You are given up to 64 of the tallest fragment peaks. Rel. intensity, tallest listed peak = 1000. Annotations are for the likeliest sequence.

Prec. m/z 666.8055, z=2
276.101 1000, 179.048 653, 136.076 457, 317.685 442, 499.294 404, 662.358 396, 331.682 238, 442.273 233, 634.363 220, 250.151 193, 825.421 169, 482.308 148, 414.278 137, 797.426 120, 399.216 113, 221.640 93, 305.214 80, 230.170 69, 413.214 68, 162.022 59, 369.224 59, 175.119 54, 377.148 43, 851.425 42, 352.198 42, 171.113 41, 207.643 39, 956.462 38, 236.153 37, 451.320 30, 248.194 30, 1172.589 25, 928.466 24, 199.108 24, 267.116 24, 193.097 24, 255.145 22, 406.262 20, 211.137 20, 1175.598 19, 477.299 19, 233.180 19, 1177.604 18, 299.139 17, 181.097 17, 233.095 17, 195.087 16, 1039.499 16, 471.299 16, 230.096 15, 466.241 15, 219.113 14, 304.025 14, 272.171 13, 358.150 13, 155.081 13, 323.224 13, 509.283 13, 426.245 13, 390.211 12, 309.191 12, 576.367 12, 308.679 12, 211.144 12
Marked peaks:
ion	m/z
imm Y	136.076
internal-TP-CO	171.113
y1	179.048
internal-TP-H2O	181.097
internal-TP	199.108
internal-MT	233.095
y2	276.101
whole tag	305.214
y3	377.148
b4 2+	413.214
a1	414.278
b1	442.273
a2	471.299
b2	499.294
a3	634.363
b3	662.358
a4	797.426
b4	825.421
a5	928.466
b5	956.462
b6-H2O	1039.499
Proposed sequence: (tmtpro)-HGYYMTPC(cam) (99%)
Calculated mass: 1331.5963 Da | Error: +0.1 ppm | Backbone bonds with an ion: 7 of 7 | Protein match: 4-trimethylaminobutyraldehyde dehydrogenase (Aldh9a1, Q9JLJ3) | Organism: Rattus norvegicus | Measured neutral mass: 1331.596 Da | Peptide ends: one end was not made by the enzyme | Residues the ladder does not order: none

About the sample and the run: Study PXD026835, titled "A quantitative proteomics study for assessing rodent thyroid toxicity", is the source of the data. This one is from Rattus norvegicus. Sample conditions: strain: Wistar (RjHan:WI), male; material: liver; fraction: 2. Proteins were cut into peptides with trypsin. Precursors were fragmented using HCD; instrument: Q Exactive HF.